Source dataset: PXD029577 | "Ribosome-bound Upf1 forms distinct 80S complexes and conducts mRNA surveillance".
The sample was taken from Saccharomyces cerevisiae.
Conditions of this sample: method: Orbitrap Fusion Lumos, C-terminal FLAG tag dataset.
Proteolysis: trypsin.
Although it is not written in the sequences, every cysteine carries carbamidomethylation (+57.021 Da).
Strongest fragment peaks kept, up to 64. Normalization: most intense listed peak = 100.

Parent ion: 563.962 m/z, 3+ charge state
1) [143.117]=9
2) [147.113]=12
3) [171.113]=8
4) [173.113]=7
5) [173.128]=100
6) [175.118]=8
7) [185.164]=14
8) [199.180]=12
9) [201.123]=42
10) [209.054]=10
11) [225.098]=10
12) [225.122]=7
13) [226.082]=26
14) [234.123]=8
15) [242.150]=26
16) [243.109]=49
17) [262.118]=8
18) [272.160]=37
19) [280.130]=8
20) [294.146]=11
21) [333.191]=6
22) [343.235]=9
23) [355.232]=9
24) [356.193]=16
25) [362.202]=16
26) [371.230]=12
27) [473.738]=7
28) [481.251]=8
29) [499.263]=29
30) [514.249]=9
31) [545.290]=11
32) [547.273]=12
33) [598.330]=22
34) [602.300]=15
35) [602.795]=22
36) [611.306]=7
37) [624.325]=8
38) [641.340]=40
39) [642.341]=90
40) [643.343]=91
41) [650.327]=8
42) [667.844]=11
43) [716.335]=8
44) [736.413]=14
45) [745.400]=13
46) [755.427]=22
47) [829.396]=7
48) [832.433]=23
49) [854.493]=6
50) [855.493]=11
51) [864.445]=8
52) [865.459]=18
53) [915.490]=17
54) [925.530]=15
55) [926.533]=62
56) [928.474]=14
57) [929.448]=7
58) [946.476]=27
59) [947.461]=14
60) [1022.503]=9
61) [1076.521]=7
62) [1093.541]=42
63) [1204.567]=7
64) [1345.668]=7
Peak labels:
* 147.11 = y1
* 225.10 = b2-H2O
* 226.08 = b2-NH3
* 243.11 = b2
* 355.23 = internal-QIL
* 356.19 = b3
* 362.20 = y3
* 473.74 = y8++
* 481.25 = y4-H2O
* 499.26 = y4
* 547.27 = y9++
* 598.33 = y5
* 602.30 = y10-H2O++
* 602.80 = y10-NH3++
* 611.31 = y10++
* 667.84 = y11++
* 745.40 = y6
* 832.43 = y7
* 928.47 = y8-H2O
* 929.45 = y8-NH3
* 946.48 = y8
* 1076.52 = y9-NH3
* 1093.54 = y9
* 1204.57 = y10-NH3
Putative peptide: NQILQFNSFVHSQK [confident, 99%]
Molecular formula: C76H116N22O22 | Cleavages seen: 11 of 13 | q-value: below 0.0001 | Order not shown by the fragments: N1-Q2, S12-Q13